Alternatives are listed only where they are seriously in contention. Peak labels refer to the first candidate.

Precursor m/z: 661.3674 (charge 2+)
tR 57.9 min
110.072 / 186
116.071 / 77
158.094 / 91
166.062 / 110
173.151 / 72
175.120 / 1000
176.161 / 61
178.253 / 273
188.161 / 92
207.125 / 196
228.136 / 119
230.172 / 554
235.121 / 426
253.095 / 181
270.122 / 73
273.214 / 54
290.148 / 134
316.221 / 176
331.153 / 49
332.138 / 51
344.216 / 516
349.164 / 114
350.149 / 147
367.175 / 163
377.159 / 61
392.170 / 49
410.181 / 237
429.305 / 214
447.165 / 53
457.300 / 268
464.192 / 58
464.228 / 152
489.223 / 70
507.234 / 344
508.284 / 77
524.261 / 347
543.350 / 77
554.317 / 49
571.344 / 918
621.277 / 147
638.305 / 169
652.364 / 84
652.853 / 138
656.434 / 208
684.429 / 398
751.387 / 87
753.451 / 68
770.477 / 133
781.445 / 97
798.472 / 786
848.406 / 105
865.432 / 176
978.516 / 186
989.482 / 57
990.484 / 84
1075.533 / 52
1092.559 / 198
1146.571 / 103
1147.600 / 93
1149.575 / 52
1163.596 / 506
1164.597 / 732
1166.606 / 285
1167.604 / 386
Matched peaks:
  175.120 y1
  571.344 b3
  798.472 b5
  230.172 whole tag
  344.216 b1
  235.121 int. PH
  684.429 b4
  524.261 y4
  507.234 y4-NH3
  457.300 b2
  410.181 y3-NH3
  429.305 a2
  656.434 a4
  207.125 int. PH-CO
  978.516 y8
  110.072 immonium H
  253.095 int. HD
  865.432 y7
  316.221 a1
  638.305 y5
  621.277 y5-NH3
  350.149 int. PHD
  652.853 precursor-NH3(2+)
  290.148 y2
  770.477 a5
  228.136 int. LN
  349.164 int. NPH
  848.406 y7-NH3
  781.445 b5-NH3
  158.094 y1-NH3
  751.387 y6
  652.364 precursor-H2O(2+)
  543.350 a3
  508.284 b7-NH3(2+)
  464.192 int. NPHD
  554.317 b3-NH3
Leading candidate: [+229.1629]-NLNINPHDR
How sure: high, 99%
Calculated monoisotopic mass: 1320.7101 Da; Precursor error: +7.6 ppm; Matched intensity: 69%; Bond coverage: 7 of 8; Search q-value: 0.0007; Organism: Desulfitobacterium hafniense

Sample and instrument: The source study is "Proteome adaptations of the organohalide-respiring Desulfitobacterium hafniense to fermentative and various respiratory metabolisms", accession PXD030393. The specimen is from Desulfitobacterium hafniense DCB-2. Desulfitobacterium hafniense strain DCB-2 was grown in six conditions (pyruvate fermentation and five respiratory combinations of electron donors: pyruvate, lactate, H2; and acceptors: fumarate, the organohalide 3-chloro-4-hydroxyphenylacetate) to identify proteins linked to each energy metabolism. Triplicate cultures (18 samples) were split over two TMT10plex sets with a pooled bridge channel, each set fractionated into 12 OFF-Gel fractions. The digestion used trypsin. Setup: Orbitrap Fusion Lumos, HCD.